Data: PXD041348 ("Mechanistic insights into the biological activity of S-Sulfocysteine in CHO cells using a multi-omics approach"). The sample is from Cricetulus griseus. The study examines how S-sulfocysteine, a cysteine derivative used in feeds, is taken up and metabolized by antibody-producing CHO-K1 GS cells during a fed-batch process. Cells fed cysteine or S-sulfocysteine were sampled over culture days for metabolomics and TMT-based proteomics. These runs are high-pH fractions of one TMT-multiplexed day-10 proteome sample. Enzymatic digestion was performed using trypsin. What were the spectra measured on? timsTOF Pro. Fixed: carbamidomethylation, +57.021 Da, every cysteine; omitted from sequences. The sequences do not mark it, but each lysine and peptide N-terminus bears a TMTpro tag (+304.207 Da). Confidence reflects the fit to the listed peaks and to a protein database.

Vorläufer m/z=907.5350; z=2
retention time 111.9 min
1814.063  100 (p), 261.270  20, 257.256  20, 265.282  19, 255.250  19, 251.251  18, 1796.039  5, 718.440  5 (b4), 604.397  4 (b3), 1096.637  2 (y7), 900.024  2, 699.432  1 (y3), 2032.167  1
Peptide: SLVNPSNVTFK (fairly confident)
Mods: only the fixed ones
Formula: C70[13C]14H138N16[15N]4O23
Precursor error: -2.2 ppm
Cleavages seen: 3 of 10